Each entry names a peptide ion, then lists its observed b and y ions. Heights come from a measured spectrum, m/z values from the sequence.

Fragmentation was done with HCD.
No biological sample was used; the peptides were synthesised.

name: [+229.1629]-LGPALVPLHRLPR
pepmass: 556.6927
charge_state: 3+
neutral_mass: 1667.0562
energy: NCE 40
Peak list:
175.12/0.400[y1] 271.18/0.030[y4(2+)] 272.17/0.150[y2] 339.71/0.060[y5(2+)] 343.25/0.270[b1]
385.26/0.120[y3] 396.25/0.010[y6(2+)] 400.28/0.300[b2] 444.78/0.300[y7(2+)] 494.31/0.050[y8(2+)]
497.33/0.040[b3] 550.86/0.030[y9(2+)] 568.37/1.000[b4] 586.37/0.040[y10(2+)] 634.90/0.100[y11(2+)]
642.41/0.050[b10(2+)] 663.41/0.300[y12(2+)] 678.42/0.060[y5] 681.45/0.780[b5] 780.52/0.250[b6]
791.50/0.040[y6] 888.55/0.340[y7] 987.62/0.060[y8] 990.65/0.030[b8] 1100.71/0.020[y9]
1171.74/0.030[y10]
//

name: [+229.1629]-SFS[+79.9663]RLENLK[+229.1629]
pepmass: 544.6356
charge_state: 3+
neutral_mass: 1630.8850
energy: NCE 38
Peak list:
317.20/0.130[b1] 376.28/1.000[y1] 464.27/0.090[b2] 489.36/0.360[y2] 501.32/0.230[y6(2+)]
603.40/0.620[y3] 732.45/0.180[y4] 845.53/0.160[y5]
//

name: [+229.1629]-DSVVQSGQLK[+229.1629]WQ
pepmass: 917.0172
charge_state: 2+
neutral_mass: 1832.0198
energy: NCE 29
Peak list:
147.08/0.060[y1] 333.16/0.030[y2] 345.20/0.990[b1] 432.23/0.280[b2] 531.30/0.410[b3]
630.37/0.390[b4] 690.41/0.240[y3] 750.94/1.000[b10(2+)] 758.42/0.280[b5] 803.50/0.160[y4]
843.98/0.680[b11(2+)] 845.46/0.140[b6] 902.48/0.090[b7] 931.56/0.050[y5] 988.58/0.160[y6]
1030.54/0.170[b8] 1075.61/0.230[y7] 1143.62/0.130[b9] 1203.67/0.210[y8] 1302.74/0.150[y9]
1401.81/0.050[y10] 1488.84/0.260[y11]
//

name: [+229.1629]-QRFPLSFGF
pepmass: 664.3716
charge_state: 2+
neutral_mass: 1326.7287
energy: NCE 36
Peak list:
166.09/0.792[y1] 223.11/1.000[y2] 358.23/0.271[b1] 370.18/0.167[y3] 379.73/0.271[b4(2+)]
436.27/0.479[b5(2+)] 457.21/0.042[y4] 479.79/0.979[b6(2+)] 514.33/0.479[b2] 553.32/0.458[b7(2+)]
581.83/0.625[b8(2+)] 661.40/0.188[b3] 667.34/0.312[y6] 758.45/0.062[b4] 814.41/0.083[y7]
871.54/0.250[b5] 958.57/0.417[b6] 970.51/0.167[y8] 1105.64/0.104[b7] 1162.66/0.104[b8]
//

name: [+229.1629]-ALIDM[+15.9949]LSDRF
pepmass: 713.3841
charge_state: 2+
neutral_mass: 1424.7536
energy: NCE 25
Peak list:
166.09/0.020[y1] 301.21/0.180[b1] 322.19/0.670[y2] 414.29/0.140[b2] 437.21/0.030[y3]
527.38/0.150[b3] 630.84/0.360[b9(2+)] 642.40/1.000[b4] 784.37/0.630[y6] 789.44/0.080[b5]
899.39/0.070[y7] 902.52/0.060[b6] 989.55/0.020[b7] 1012.48/0.050[y8] 1104.58/0.230[b8]
1125.56/0.070[y9]
//

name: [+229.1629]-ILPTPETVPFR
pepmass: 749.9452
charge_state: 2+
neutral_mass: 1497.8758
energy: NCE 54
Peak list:
175.12/0.619[y1] 322.19/0.052[y2] 343.25/1.000[b1] 419.24/0.247[y3] 456.34/0.402[b2]
518.31/0.052[y4] 553.39/0.021[b3] 619.36/0.072[y5] 654.44/0.093[b4] 748.40/0.010[y6]
845.45/0.031[y7] 880.53/0.010[b6] 1043.55/0.021[y9]
//

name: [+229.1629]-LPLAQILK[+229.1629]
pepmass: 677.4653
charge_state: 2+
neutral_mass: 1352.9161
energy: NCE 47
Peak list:
343.25/0.890[b1] 376.28/1.000[y1] 440.31/0.110[b2] 489.36/0.600[y2] 553.39/0.090[b3]
602.44/0.280[y3] 624.43/0.100[b4] 730.50/0.120[y4] 752.49/0.110[b5] 801.54/0.190[y5]
1011.68/0.130[y7]
//

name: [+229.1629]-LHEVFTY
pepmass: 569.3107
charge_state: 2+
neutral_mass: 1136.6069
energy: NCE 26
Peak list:
182.08/0.240[y1] 283.13/0.590[y2] 354.72/0.980[b4(2+)] 428.25/0.580[b5(2+)] 430.20/0.120[y3]
478.77/0.510[b6(2+)] 480.31/0.150[b2] 609.36/0.570[b3] 708.42/1.000[b4] 855.49/0.640[b5]
956.54/0.080[b6]
//

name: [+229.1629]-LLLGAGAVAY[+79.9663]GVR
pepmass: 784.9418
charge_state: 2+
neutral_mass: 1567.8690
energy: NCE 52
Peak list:
175.12/0.540[y1] 274.19/0.060[y2] 331.21/0.080[y3] 343.25/1.000[b1] 456.34/0.390[b2]
569.42/0.120[b3] 574.24/0.030[y4] 626.44/0.200[b4] 645.28/0.030[y5] 697.48/0.080[b5]
754.50/0.200[b6] 815.38/0.010[y7] 825.54/0.080[b7] 872.40/0.010[y8] 924.61/0.010[b8]
1000.46/0.010[y10]
//

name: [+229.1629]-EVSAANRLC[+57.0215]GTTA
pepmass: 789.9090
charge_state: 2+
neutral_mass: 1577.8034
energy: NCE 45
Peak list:
191.10/0.140[y2] 359.21/1.000[b1] 458.28/0.380[b2] 479.27/0.070[b7(2+)] 509.20/0.040[y5]
545.31/0.580[b3] 561.27/0.020[y11(2+)] 616.35/0.780[b4] 687.39/0.550[b5] 694.86/0.020[b11(2+)]
745.39/0.020[b12(2+)] 778.39/0.070[y7] 801.43/0.280[b6] 892.43/0.050[y8] 963.47/0.080[y9]
1034.50/0.090[y10] 1121.54/0.150[y11] 1220.61/0.150[y12]
//

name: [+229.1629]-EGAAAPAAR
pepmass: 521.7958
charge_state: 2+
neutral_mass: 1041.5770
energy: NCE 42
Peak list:
175.12/0.930[y1] 246.16/0.060[y2] 359.21/0.210[b1] 414.25/0.160[y4] 416.23/0.110[b2]
485.28/0.070[y5] 487.27/0.190[b3] 556.32/0.110[y6] 558.31/0.600[b4] 629.35/1.000[b5]
684.38/0.420[y8] 797.44/0.180[b7] 868.47/0.120[b8]
//

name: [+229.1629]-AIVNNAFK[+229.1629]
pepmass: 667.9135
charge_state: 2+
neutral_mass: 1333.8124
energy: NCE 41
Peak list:
301.21/1.000[b1] 376.28/0.690[y1] 414.29/0.700[b2] 513.36/0.280[b3] 523.34/0.270[y2]
594.38/0.160[y3] 627.40/0.230[b4] 708.42/0.110[y4] 741.45/0.240[b5] 812.48/0.120[b6]
822.47/0.170[y5] 921.54/0.130[y6] 959.55/0.060[b7] 1034.62/0.060[y7]
//